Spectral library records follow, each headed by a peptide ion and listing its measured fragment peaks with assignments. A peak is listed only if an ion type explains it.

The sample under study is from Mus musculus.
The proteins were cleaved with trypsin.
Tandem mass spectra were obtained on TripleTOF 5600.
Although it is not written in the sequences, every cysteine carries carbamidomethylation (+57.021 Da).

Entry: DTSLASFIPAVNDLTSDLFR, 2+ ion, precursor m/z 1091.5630
120.080	2	Imm-F
175.116	2	y1
199.071	3	b2-H2O
201.122	2	int. SL
286.102	9	b3-H2O
288.133	2	int. ASF-H2O
304.115	3	b3
306.142	2	int. ASF
330.167	2	int. DLT
399.187	6	b4-H2O
417.194	3	b4
435.270	10	y3
488.234	5	b5
497.230	2	int. PAVND
557.253	5	b6-H2O
575.266	3	b6
704.317	6	b7-H2O
851.453	11	y7
1080.523	3	y9
1250.625	2	y11
1329.682	4	y12-H2O
1347.687	100	y12
1460.781	6	y13
Conf.: 99%

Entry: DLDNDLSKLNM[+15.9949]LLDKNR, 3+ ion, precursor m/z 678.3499
175.119	24	y1
201.125	100	a2
229.116	18	b2
272.135	10	y2-NH3
289.161	13	y2
417.252	54	y3
458.183	11	b4
532.280	22	y4
645.365	18	y5
758.447	23	y6
841.487	20	y7-CH4SO
921.456	8	b16-NH3++
955.521	32	y8-CH4SO
1019.513	13	y8
Conf.: 99%